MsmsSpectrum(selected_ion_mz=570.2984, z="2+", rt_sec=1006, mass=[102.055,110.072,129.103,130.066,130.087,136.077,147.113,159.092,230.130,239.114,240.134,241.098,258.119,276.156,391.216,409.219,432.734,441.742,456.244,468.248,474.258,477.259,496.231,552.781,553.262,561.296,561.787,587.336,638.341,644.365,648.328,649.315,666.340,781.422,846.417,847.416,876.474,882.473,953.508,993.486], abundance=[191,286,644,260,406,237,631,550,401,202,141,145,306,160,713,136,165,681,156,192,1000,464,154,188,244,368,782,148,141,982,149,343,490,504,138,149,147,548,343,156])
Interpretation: WATHGLPTEK
ID confidence: confident
Mods: none
Precursor error: +4.5 ppm
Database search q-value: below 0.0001
Order not shown by the fragments: P7-T8
Annotated peaks: immonium E = 102.06, immonium H = 110.07, y_1-H2O = 129.10, y_1-NH3 = 130.09, y_1 = 147.11, immonium W = 159.09, a_2 = 230.13, int. TH = 239.11, y_2 = 276.16, y_7(2+) = 391.22, int. THGL = 409.22, y_8-H2O(2+) = 432.73, y_8(2+) = 441.74, y_4-H2O = 456.24, y_9-H2O(2+) = 468.25, y_4 = 474.26, y_9(2+) = 477.26, b_4 = 496.23, p-H2O(2+) = 561.30, p-NH3(2+) = 561.79, y_5 = 587.34, a_6 = 638.34, y_6 = 644.37, b_6-H2O = 648.33, b_6 = 666.34, y_7 = 781.42, y_8 = 882.47, y_9 = 953.51, b_9 = 993.49

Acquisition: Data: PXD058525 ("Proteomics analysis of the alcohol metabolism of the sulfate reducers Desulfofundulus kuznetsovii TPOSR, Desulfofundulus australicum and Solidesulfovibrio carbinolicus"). Sample conditions: material: cells; genotype: wild type; treatment: electron donor: methanol; dose: 20 mM; medium: sulfate basal medium with cobalt and vitamin B12; time: mid-exponential phase. Proteins were proteolysed with trypsin. Instrument: Orbitrap Exploris 480, HCD.